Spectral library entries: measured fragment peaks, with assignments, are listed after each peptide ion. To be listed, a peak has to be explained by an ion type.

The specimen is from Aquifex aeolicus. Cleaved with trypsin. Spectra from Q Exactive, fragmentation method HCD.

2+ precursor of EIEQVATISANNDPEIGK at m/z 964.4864
204.13  171 y2+
215.14  227 a2+
225.12  154 b2-H2O+
243.13  168 b2+
258.11  274 int EQ
317.22  262 y3+
482.22  162 b4-H2O+
500.24  303 b4+
543.31  999 y5+
658.33  168 y6+
866.46  196 b8-H2O+
1044.49  544 y10+
1258.63  416 y12+
1329.66  468 y13+
Match confidence: 99%

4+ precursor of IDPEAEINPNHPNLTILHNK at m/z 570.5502
173.09  104 int EA-CO
185.09  110 int DP-CO
199.11  570 int PE-CO
201.09  196 int EA
201.12  606 a2+
212.10  223 int NP
213.09  100 int DP
227.10  798 int PE
228.13  102 int IN
229.12  618 b2+
252.11  165 int NH
261.16  496 y2+
298.14  423 int PEA
342.13  153 int DPE
349.16  217 int PNH
398.21  555 y3+
427.18  813 int PEAE
466.59  106 y12+++
466.93  110 y12+++ isotope
511.30  576 y4+
525.31  261 y9++
540.27  303 int PEAEI
593.84  247 y10++
607.28  251 b11-NH3++
624.38  432 y5+
637.28  130 b6-H2O+
654.31  175 int PEAEIN
655.29  380 b6+
684.36  249 y18+++
690.38  111 y12-H2O++
690.87  309 y12-NH3++
699.39  999 y12++
725.43  239 y6+
747.89  162 y13-NH3++
756.41  465 y13++
812.95  244 y14++
877.47  119 y15++
904.48  106 y16-NH3++
912.99  394 y16++
969.01  93 y17-NH3++
977.52  126 y17++
1049.61  739 y9+
1186.67  143 y10+
Match confidence: 99%

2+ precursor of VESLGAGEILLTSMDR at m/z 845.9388
175.12  240 y1+
189.09  47 int TS
199.07  61 int ES-H2O
201.12  296 a2+
217.08  66 int ES
229.12  398 b2+
258.14  117 int SLG
298.14  264 b3-H2O+
315.13  47 int GAGE
316.15  327 b3+
329.18  67 int SLGA
411.22  78 b4-H2O+
421.19  48 y3+
508.22  185 y4+
609.27  309 y5+
722.35  335 y6+
743.36  69 b8+
835.43  502 y7+
948.52  400 y8+
1077.56  218 y9+
1134.58  919 y10+
1205.62  353 y11+
1262.64  999 y12+
1375.71  121 y13+
1462.75  287 y14+
Match confidence: 99%

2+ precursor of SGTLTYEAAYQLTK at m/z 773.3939
187.14  114 int TL-CO
197.13  84 int TL-H2O
215.14  146 int TL
218.11  92 a3+
228.10  351 b3-H2O+
246.11  595 b3+
248.16  155 y2+
265.12  999 int TY
292.13  94 int YQ
293.11  440 int YE
331.20  82 a4+
341.18  178 b4-H2O+
359.19  77 b4+
361.24  129 y3+
364.15  63 int YEA
442.23  212 b5-H2O+
460.23  82 b5+
472.28  78 y4-NH3+
489.30  200 y4+
605.29  69 b6-H2O+
652.37  240 y5+
692.36  65 y12-H2O++
723.40  238 y6+
794.44  432 y7+
923.48  535 y8+
1086.54  753 y9+
1187.59  839 y10+
1300.67  129 y11+
1382.65  64 b13-NH3+
Match confidence: 99%

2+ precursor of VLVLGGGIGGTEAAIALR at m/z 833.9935
175.12  129 y1+
185.16  277 a2+
213.16  788 b2+
270.18  87 int VLG
285.16  91 int LGGG
312.23  509 b3+
359.24  92 y3+
383.27  59 int LVLG
596.38  108 b7+
614.40  78 y6+
678.39  90 y15++
743.44  78 y7+
844.49  63 y8+
901.51  245 y9+
958.53  999 y10+
1071.61  172 y11+
1128.64  214 y12+
1185.66  324 y13+
1242.68  951 y14+
1355.76  351 y15+
1454.83  90 y16+
Match confidence: 99%